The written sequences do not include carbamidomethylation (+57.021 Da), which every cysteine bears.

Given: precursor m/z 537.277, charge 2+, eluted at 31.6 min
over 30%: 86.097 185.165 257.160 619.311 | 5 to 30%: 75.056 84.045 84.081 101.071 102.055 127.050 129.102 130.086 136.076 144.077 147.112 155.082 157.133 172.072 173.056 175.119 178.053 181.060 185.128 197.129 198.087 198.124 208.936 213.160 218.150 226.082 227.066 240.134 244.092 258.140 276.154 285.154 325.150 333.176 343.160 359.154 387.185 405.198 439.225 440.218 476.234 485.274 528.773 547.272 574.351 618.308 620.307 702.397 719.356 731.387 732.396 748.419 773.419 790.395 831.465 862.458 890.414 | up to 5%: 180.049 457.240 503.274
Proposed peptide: QDVLAAAEEK
Estimated confidence: high, 99%
Chemical formula: C45H76N12O18 | Monoisotopic mass: 1072.5401 Da | Bond coverage: 8 of 9 | Protein match: Dihydrolipoamide acetyltransferase component of pyruvate dehydrogenase complex (RAM_11045, A0A9R0NU52) | Position in protein: 311-320 | Observed mass: 1072.539 Da
Fragment matches: Imm-L/I at 86.097, y(6) at 618.308, y(1) at 147.112, y(1)-H2O at 129.102, y(5) at 547.272, b(2) at 244.092, y(2) at 276.154, Imm-K-NH3 at 84.081, a(1) at 101.071, Imm-E-H2O at 84.045, b(2)-H2O at 226.082, b(3) at 343.160, y(7) at 731.387, y(4) at 476.234, Imm-E at 102.055, y(1)-NH3 at 130.086, y(3)-H2O at 387.185, b(3)-H2O at 325.150, b(2)-NH3 at 227.066, y(3) at 405.198

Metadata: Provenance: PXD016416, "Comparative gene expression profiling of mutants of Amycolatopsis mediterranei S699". The sample was sourced from Amycolatopsis mediterranei S699. The sample: material: cells. Digested with trypsin. Which instrument? Q Exactive.